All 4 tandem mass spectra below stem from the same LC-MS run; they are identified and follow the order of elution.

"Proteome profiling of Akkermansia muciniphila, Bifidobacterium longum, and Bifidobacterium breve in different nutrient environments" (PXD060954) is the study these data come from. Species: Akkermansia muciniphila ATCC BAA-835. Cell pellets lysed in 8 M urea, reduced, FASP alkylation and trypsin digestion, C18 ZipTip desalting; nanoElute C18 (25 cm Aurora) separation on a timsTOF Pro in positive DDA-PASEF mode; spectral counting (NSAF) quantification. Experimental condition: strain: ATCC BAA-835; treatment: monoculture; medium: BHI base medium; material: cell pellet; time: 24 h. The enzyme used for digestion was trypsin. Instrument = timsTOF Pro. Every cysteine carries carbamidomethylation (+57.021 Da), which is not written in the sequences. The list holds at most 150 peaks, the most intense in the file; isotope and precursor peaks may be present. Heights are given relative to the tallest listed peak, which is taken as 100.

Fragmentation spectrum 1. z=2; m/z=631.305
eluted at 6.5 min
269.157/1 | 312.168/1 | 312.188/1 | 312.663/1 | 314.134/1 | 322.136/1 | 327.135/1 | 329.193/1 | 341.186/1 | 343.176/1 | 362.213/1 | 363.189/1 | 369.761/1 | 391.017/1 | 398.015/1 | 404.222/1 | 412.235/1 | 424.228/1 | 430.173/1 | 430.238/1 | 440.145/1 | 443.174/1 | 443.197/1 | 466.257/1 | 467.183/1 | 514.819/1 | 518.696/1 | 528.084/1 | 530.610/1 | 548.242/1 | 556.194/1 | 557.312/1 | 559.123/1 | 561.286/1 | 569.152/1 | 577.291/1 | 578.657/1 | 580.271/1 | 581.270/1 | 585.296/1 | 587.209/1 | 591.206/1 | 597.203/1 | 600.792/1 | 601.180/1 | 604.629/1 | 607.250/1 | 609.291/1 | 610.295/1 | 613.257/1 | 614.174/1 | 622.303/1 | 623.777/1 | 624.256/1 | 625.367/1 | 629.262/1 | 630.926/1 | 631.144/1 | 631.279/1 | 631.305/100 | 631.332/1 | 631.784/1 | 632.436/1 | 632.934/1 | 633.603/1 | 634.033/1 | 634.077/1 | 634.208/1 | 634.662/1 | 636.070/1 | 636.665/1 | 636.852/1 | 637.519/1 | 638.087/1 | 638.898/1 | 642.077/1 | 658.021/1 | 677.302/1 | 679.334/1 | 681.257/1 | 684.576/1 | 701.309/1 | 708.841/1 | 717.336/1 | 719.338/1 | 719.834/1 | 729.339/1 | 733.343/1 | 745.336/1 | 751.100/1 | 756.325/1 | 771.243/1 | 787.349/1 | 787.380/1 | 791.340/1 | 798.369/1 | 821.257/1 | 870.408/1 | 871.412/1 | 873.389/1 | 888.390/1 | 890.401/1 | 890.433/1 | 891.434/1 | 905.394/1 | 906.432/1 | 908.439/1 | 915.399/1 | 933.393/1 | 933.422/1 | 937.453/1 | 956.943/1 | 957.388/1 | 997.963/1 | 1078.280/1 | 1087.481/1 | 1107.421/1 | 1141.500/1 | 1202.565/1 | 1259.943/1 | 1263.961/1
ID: RTGGVGGCSTPGR
Est. probability: 99%
Fragment annotation:
- y3-NH3, 312.168
- y3, 329.193
- y4-H2O, 412.235
- y4, 430.238
- a7, 557.312
- b7, 585.296
- precursor-H2O++, 622.303
- precursor++, 631.305
- y6, 677.302
- a8, 717.336
- b8, 745.336
- y8, 791.340
- y9-NH3, 873.389
- y9, 890.401
- b10-H2O, 915.399
- b10, 933.422
- b12, 1087.481

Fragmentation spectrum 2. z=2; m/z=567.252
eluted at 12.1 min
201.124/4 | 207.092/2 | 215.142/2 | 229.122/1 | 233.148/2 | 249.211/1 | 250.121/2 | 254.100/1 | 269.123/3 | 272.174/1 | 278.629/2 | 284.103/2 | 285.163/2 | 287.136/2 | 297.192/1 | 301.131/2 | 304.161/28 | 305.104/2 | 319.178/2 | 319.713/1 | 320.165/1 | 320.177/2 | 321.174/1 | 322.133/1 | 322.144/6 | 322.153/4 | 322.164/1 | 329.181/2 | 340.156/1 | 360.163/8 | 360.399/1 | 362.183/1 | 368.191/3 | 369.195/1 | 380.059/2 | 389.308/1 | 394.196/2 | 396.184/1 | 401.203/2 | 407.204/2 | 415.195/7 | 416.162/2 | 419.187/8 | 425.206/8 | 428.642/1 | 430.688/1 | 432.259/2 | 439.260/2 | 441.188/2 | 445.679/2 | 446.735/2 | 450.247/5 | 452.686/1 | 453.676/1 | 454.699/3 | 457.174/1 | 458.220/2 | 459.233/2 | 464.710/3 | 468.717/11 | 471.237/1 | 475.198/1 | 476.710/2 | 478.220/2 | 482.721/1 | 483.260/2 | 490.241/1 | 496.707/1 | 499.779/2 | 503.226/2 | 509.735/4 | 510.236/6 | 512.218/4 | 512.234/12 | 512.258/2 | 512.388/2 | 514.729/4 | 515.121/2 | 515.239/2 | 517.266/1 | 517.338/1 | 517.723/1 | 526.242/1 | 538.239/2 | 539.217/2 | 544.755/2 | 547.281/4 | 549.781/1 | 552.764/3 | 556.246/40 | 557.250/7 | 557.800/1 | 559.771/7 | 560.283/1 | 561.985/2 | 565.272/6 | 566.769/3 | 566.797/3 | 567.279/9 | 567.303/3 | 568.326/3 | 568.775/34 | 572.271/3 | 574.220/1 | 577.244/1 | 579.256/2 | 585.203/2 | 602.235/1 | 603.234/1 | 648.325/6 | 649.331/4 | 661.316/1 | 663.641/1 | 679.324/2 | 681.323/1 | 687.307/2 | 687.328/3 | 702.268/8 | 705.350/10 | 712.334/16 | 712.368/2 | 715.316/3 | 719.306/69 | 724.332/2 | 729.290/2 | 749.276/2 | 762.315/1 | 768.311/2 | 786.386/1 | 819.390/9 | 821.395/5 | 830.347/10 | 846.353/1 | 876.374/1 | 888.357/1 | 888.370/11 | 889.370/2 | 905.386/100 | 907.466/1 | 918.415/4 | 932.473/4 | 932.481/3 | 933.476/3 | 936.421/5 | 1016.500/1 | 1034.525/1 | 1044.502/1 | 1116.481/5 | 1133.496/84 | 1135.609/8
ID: DIWYHDER
Est. probability: 99%
Fragment annotation:
- a2, 201.124
- b2, 229.122
- y4++, 278.629
- y2-NH3, 287.136
- YH internal, 301.131
- y2, 304.161
- y5++, 360.163
- b3, 415.195
- y3, 419.187
- y7++, 509.735
- y4-H2O, 538.239
- y4-NH3, 539.217
- y4, 556.246
- y4 isotope, 557.250
- WYHD internal, 602.235
- y5-NH3, 702.268
- b5, 715.316
- y5, 719.306
- b6, 830.347
- y6-NH3, 888.370
- y6-NH3 isotope, 889.370
- y6, 905.386
- precursor, 1133.496

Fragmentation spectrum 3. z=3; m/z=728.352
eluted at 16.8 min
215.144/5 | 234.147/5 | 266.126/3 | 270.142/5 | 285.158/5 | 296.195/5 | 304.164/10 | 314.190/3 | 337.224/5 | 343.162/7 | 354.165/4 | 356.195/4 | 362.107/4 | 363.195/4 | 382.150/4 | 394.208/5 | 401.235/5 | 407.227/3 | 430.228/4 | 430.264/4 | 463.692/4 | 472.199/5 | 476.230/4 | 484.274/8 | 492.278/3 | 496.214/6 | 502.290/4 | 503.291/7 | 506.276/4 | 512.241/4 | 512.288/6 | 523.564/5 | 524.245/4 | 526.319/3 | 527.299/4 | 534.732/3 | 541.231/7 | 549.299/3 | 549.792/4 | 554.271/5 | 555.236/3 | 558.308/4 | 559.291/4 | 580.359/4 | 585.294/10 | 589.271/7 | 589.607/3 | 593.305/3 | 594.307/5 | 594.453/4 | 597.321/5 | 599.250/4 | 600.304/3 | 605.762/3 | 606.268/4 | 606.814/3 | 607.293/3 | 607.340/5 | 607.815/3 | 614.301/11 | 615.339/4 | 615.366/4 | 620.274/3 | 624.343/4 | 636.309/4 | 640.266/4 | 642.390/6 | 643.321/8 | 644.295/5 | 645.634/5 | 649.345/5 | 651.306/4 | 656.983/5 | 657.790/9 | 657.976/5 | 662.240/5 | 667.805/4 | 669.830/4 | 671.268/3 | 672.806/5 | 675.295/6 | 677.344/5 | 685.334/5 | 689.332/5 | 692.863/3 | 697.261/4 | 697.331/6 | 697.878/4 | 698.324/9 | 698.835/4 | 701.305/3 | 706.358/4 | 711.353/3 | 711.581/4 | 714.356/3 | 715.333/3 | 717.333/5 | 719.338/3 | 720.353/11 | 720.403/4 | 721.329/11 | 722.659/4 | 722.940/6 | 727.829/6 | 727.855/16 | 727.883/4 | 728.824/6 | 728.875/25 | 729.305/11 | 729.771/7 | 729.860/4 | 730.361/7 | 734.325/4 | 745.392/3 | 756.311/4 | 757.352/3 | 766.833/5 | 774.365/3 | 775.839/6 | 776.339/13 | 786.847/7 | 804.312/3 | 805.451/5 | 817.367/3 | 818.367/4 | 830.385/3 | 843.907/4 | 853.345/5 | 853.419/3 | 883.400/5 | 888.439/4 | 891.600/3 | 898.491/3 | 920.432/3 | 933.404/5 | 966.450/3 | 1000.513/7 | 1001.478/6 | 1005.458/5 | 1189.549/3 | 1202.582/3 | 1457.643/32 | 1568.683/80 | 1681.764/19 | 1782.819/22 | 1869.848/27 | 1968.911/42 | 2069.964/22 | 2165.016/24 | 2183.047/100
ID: LTVSTLPASHSWFHADEER
Est. probability: 90%
Fragment annotation:
- b3-H2O, 296.195
- y2, 304.164
- b4, 401.235
- b5-H2O, 484.274
- b5, 502.290
- b6, 615.366
- b13++, 714.356
- y13-H2O++, 775.839
- y13-NH3++, 776.339
- y15-NH3++, 883.400
- y13, 1568.683
- y14, 1681.764
- y15, 1782.819
- y16, 1869.848
- y17, 1968.911
- y18, 2069.964
- precursor, 2183.047

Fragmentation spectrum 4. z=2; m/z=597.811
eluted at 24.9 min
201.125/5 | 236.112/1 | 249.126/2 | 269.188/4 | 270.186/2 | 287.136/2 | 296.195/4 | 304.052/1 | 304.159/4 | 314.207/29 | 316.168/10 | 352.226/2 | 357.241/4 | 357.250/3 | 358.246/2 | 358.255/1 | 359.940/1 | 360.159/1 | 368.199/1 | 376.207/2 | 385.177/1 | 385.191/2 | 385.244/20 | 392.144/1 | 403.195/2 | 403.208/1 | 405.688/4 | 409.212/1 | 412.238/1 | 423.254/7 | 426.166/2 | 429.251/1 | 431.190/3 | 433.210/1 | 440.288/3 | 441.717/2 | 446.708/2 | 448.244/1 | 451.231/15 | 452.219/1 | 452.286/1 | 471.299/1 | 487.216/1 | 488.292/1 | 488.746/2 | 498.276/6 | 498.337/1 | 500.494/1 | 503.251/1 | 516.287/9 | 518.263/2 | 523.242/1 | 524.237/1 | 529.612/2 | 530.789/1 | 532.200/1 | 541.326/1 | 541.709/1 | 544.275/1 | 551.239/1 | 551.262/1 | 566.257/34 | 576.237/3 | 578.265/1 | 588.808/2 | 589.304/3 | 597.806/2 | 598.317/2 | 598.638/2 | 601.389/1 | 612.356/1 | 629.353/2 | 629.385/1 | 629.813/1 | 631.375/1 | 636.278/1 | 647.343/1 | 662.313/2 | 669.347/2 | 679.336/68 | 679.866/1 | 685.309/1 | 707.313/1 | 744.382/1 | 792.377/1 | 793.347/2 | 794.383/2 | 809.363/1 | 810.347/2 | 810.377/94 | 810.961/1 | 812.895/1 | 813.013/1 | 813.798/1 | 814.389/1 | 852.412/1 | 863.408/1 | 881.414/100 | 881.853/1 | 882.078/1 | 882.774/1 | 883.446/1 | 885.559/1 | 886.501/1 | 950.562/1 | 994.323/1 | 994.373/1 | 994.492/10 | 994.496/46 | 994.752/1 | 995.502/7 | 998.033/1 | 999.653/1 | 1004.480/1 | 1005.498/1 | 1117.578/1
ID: SLLAMLDFER
Est. probability: 99%
Fragment annotation:
- b2, 201.125
- y2-NH3, 287.136
- b3-H2O, 296.195
- y2, 304.159
- b3, 314.207
- LAM internal, 316.168
- a4, 357.250
- a4 isotope, 358.255
- MLD internal, 360.159
- b4, 385.244
- DFE internal, 392.144
- y6++, 405.688
- LLAM internal, 429.251
- AMLD internal, 431.190
- y3-H2O, 433.210
- y3, 451.231
- y8-H2O++, 488.746
- b5-H2O, 498.276
- b5, 516.287
- y4, 566.257
- precursor-H2O++, 588.808
- precursor-NH3++, 589.304
- precursor++, 597.806
- y5-NH3, 662.313
- y5, 679.336
- b7, 744.382
- y6-H2O, 792.377
- y6-NH3, 793.347
- y6, 810.377
- y7-H2O, 863.408
- y7, 881.414
- y8, 994.496
- y8 isotope, 995.502